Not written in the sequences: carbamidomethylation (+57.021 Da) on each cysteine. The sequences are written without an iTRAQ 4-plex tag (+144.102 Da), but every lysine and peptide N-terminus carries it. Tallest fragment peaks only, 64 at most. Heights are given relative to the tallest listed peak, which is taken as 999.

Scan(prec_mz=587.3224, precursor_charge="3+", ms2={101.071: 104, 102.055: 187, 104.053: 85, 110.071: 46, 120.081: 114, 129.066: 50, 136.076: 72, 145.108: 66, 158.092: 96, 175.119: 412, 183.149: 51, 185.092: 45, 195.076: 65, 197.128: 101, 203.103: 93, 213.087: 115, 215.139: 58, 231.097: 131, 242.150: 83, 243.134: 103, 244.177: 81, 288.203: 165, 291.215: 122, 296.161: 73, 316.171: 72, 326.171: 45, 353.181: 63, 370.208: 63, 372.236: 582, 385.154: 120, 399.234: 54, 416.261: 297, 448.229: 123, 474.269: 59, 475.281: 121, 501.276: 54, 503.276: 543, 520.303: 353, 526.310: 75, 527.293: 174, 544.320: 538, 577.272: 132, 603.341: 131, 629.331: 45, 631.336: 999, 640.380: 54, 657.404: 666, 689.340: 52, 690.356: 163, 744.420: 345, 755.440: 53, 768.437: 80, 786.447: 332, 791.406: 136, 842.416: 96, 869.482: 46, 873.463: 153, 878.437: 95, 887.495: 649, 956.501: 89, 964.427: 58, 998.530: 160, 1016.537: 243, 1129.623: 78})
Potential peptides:
1. VQMQLETELQQLR [0.99]
Mods: only the fixed ones
Elemental formula: C72[13C]3H130N21[15N]O24S
Calculated monoisotopic mass: 1758.9420 Da
Explained intensity: 77%
Cleavages seen: 12 of 12
Order taken from the database: none
What each peak is: 175.119 (y1); 288.203 (y2); 416.261 (y3); 544.320 (y4); 657.404 (y5); 786.447 (y6); 887.495 (y7); 1016.537 (y8); 1129.623 (y9); 244.177 (b1); 372.236 (b2); 503.276 (b3); 631.336 (b4); 744.420 (b5); 873.463 (b6); 158.092 (y1-NH3); 399.234 (y3-NH3); 526.310 (y4-H2O); 527.293 (y4-NH3); 640.380 (y5-NH3); 768.437 (y6-H2O); 869.482 (y7-H2O); 998.530 (y8-H2O); 956.501 (b7-H2O); 475.281 (a3); 603.341 (a4); 203.103 (int(ET-CO)); 213.087 (int(ET-H2O)); 215.139 (int(LE-CO)); 231.097 (int(ET)); 242.150 (int(QL)); 243.134 (int(LE)); 370.208 (int(LQQ)); 101.071 (immonium Q); 102.055 (immonium E); 104.053 (immonium M); 145.108 (intact tag)

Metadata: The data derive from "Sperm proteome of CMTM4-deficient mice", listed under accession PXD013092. Source organism: Mus musculus. Sample conditions: material: sperm; itraq mix: Cmtm4 knockout and wild type. The proteins were cleaved with trypsin. Spectra were acquired on Q Exactive.